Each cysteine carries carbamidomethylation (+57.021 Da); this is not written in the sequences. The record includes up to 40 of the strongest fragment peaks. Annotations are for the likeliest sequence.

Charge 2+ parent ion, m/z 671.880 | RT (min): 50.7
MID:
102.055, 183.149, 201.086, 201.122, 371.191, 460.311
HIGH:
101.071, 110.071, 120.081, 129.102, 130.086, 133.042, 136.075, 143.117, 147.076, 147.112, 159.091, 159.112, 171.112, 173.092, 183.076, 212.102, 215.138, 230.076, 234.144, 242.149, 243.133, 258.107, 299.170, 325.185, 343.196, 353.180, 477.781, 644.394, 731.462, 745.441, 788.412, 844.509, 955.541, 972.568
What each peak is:
101.071 → Q immonium
102.055 → a1
129.102 → y1-H2O
130.086 → y1-NH3
143.117 → internal-GL-CO
147.112 → y1
171.112 → internal-GL
173.092 → a2
183.076 → b2-H2O
201.086 → b2
201.122 → internal-VT
242.149 → internal-LQ
258.107 → b3
299.170 → internal-GLQ
343.196 → a4
353.180 → b4-H2O
371.191 → b4
460.311 → y4
477.781 → y9-H2O^2+
644.394 → y6
745.441 → y7
844.509 → y8
955.541 → y9-NH3
972.568 → y9
Peptide: EAGLQVTPSSLLK, 99%
Mods: none | Theoretical neutral mass: 1341.7504 Da | Explained intensity: 63% | Bond coverage: 8 of 12 | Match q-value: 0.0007 | Measured neutral mass: 1341.745 Da | Order taken from the database: E1-A2, P8-S9, S10-L12

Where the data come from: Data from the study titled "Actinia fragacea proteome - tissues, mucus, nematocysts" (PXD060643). Sample origin: Actinia fragacea. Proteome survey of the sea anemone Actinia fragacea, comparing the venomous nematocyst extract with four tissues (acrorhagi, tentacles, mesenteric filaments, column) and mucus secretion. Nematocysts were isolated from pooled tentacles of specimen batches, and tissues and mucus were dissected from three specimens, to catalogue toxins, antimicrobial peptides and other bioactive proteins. Sample conditions: extract: SDT buffer protein extract, trypsin digest. Proteolytic enzyme: trypsin. Instrument = Q Exactive HF; fragmentation = HCD.